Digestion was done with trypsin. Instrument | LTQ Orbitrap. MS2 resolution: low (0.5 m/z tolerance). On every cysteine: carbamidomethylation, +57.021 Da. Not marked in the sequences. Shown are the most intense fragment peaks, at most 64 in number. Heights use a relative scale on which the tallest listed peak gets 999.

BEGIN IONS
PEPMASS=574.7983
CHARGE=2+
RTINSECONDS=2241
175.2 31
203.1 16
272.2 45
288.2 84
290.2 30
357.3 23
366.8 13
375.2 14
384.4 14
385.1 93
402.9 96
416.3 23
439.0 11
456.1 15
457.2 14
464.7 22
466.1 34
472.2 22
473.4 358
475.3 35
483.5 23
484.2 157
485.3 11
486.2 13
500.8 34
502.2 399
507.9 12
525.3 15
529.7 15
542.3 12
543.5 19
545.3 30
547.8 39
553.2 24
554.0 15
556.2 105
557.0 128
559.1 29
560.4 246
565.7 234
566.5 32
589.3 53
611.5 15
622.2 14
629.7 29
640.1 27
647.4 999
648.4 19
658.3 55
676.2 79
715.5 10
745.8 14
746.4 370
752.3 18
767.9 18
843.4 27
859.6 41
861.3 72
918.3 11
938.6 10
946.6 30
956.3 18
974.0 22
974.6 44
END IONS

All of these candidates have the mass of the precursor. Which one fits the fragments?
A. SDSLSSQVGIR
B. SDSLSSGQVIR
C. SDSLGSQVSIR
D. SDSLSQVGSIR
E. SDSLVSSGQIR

Candidate E, SDSLVSSGQIR.

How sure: 0.99
Peak labels:
288.2 → y2
290.2 → b3
385.1 → b4-H2O
402.9 → b4
416.3 → y3
473.4 → y4
484.2 → b5-H2O
485.3 → b5-H2O isotope
502.2 → b5
560.4 → y5
565.7 → prec-H2O²⁺
589.3 → b6
647.4 → y6
648.4 → y6 isotope
658.3 → b7-H2O
676.2 → b7
746.4 → y7
843.4 → b9-H2O
859.6 → y8
861.3 → b9
946.6 → y9
974.6 → b10